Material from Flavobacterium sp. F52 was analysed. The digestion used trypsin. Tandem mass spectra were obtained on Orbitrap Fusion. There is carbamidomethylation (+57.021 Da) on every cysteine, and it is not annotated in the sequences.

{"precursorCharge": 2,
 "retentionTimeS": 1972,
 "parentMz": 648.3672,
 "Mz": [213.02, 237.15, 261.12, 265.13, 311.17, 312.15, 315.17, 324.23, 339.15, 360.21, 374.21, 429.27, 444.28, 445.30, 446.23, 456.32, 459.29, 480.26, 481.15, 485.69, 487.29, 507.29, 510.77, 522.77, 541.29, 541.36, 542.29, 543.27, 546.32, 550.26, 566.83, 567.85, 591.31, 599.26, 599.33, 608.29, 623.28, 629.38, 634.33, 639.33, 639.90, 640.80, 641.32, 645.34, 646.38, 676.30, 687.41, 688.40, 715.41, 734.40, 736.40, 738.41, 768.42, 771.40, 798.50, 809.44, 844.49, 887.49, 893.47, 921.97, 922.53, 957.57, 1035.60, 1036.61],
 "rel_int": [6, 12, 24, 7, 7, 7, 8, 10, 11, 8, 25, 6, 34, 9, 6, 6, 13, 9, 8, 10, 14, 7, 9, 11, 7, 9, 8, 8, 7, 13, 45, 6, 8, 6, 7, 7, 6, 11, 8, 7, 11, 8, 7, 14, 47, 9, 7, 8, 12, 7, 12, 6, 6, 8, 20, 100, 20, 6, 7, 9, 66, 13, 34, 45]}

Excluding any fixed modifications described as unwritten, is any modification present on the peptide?
No reportable modification.

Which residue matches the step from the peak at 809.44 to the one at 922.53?
The two peaks differ by 113.09; this matches leucine or isoleucine (L/I), residue mass 113.08.

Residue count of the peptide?
Residue count: 11.

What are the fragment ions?
y7 = 809.44 | y8 = 922.53 | y6 = 646.38 | y10++ = 566.83 | y4 = 444.28 | y9 = 1035.60 | b3 = 374.21 | b2 = 261.12 | b4 = 487.29 | a4 = 459.29 | internal-PII = 324.23 | y6-NH3++ = 315.17

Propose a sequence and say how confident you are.
  YPIIYTTPSIK (0.99)

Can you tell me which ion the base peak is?
At m/z 809.44 the ion is y7, which denotes the last 7 residues (YTTPSIK), charge 1+.

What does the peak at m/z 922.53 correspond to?
Assignment for m/z 922.53: y8, i.e. the last 8 residues (IYTTPSIK), charge 1+.

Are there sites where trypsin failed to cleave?
Count: 0.

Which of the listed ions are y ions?
y4, y6, y7, y8, y9 and y10.